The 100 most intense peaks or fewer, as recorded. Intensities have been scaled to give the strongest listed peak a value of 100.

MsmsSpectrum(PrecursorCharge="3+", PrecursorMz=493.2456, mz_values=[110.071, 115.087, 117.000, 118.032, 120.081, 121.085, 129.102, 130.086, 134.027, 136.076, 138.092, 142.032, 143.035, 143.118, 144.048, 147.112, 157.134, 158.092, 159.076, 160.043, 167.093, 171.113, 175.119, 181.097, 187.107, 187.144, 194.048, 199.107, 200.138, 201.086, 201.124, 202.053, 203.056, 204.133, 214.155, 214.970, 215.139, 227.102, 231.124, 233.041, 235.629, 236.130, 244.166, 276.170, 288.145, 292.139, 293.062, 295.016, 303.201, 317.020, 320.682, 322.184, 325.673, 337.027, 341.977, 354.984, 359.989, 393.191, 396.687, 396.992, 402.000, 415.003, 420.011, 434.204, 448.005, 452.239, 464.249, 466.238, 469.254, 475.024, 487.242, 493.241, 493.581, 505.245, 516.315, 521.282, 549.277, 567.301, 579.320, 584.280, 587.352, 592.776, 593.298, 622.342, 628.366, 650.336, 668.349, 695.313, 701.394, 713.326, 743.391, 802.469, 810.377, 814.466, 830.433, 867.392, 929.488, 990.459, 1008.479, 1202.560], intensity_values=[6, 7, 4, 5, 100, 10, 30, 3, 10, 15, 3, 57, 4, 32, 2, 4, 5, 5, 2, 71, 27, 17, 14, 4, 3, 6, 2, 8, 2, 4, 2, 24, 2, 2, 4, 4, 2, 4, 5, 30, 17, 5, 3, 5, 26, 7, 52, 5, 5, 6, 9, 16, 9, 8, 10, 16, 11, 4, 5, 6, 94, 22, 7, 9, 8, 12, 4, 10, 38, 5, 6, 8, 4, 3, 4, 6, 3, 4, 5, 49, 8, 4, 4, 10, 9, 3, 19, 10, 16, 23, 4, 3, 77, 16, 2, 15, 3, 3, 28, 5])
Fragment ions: y1 +R 175.119; y2 +F 322.184; y3 +F 469.254; y4 +D 584.280; y5 +E 713.326; y6 +P 810.377; y8 +PT 1008.479; y9 +H[Carbamidomethyl] 1202.560; b2 +FK 276.170; b3++ +H[Carbamidomethyl] 235.629; b4 +P 567.301; b5 +T 668.349; b8++ +PED 505.245; y1-NH3 158.092; y5-H2O 695.313; y6-H2O++ 396.687; y8-H2O 990.459; y9-H2O++ 592.776; b3-H2O 452.239; b5-H2O 650.336; b5-H2O++ 325.673; precursor-H2O+++ 487.242; internal-H[Carbamidomethyl]PT 393.191; internal-KH[Carbamidomethyl]PT 521.282; imm H 110.071; imm F 120.081; imm F isotope 121.085; b3++ isotope 236.130
Top candidate: FKH[Carbamidomethyl]PTPEDFFR
P(correct): 90%
Mods: carbamidomethylation on H3 | Molecular formula: C70H96N18O18 | Mass error: -0.0 ppm | Intensity explained: 36% | Backbone bonds with an ion: 9 of 10 | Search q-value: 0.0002 | Observed mass: 1476.715 Da | Residues whose order the peaks leave open: F1-K2

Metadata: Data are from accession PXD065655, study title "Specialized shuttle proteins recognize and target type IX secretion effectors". Sample: Flavobacterium johnsoniae. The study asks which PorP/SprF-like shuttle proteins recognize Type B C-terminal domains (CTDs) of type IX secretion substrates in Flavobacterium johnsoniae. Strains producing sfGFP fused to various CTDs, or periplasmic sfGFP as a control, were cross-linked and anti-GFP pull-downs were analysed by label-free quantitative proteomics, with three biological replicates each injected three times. Conditions of this sample: strain: CJ1827 (streptomycin-resistant derivative of ATCC 17061); material: cell lysate; medium: Casitone Yeast Extract (CYE); extract: anti-GFP co-immunoprecipitation after DSSO cross-linking. Proteins were proteolysed with trypsin. These spectra were measured on Q Exactive Plus. Fragment peaks have been charge-reduced to 1+ wherever their charge could be determined.